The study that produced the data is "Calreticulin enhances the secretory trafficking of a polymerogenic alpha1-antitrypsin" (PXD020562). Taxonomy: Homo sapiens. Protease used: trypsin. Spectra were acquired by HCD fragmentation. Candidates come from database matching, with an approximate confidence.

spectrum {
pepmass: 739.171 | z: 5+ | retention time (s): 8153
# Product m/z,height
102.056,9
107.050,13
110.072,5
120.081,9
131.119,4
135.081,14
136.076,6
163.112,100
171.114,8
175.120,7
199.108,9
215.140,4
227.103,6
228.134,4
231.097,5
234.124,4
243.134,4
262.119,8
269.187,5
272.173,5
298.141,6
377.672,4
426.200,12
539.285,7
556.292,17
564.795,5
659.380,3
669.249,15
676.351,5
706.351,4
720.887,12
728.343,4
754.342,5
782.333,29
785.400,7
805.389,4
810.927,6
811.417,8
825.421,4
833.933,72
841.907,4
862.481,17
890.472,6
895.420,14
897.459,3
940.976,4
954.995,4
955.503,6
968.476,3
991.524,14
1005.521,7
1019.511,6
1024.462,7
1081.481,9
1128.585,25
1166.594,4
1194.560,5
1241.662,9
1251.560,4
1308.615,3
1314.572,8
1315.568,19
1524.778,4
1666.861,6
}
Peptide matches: {"ADTHDEILEGLNFNLTEIPEAQIHEGFQELLR": "99%"}
Mods: none; Calculated monoisotopic mass: 3690.8166 Da; Explained intensity: 63%; Bond coverage: 19 of 31; Source protein: Alpha-1-antitrypsin (SERPINA1, P01009); Protein's organism: Homo sapiens
What each peak is: Imm-E 102.056, Imm-H 110.072, Imm-F 120.081, int(GL) 171.114, y1 175.120, int(PE-28) 199.108, int(LT) 215.140, int(PE) 227.103, int(LN) 228.134, int(TE) 231.097, int(NF-28) 234.124, int(EI) 243.134, int(NF) 262.119, int(PEA) 298.141, int(PEAQ) 426.200, int(PEAQI) 539.285, y14^3 556.292, y9^2 564.795, b6 669.249, y12^2 720.887, b13^2 728.343, a7 754.342, b7 782.333, y13^2 785.400, y14-17^2 825.421, y14^2 833.933, b15^2 841.907, y7 862.481, y15^2 890.472, b8 895.420, y16^2 954.995, y16^2 M+1 955.503, y8 991.524, y17^2 1005.521, b9 1024.462, b10 1081.481, y9 1128.585, b11 1194.560, y10 1241.662, b12 1308.615, y14 1666.861